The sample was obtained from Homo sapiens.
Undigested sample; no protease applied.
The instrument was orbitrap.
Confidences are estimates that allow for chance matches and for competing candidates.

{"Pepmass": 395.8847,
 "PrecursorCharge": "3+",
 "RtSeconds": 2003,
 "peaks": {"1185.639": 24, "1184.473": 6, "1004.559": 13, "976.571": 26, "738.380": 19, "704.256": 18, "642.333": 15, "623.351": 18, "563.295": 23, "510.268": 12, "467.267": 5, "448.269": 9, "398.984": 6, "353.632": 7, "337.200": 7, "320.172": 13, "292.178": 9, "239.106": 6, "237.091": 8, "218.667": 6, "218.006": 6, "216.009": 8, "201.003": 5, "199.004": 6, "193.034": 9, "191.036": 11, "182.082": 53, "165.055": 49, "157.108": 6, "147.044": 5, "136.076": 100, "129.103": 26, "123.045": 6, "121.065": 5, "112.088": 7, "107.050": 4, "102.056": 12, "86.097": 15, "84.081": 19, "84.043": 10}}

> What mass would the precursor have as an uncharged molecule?
1184.632 Da. Working: subtract the proton mass 1.00728 from the m/z, then multiply by 3.

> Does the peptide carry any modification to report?
No, none.

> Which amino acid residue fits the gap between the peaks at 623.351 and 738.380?
Taking the difference yields 115.029, in agreement with aspartate (D), residue mass 115.027.

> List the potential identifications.
RYKDLRTAY
Est. probability: 0.99
Runners-up: none found

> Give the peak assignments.
y1 at 182.082, y4 at 510.268, y5 at 623.351, y6 at 738.380, b2 at 320.172, b3 at 448.269, b4 at 563.295, b7(2+) at 467.267, b8 at 1004.559, a2 at 292.178, a8 at 976.571, p at 1185.639, imm. K-17 at 84.081, imm. L/I at 86.097, imm. R-17 at 112.088, imm. Y at 136.076

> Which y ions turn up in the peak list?
y1, y4, y5 and y6.

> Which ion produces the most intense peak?
The peak at m/z 136.076 is imm. Y: the immonium ion of tyrosine.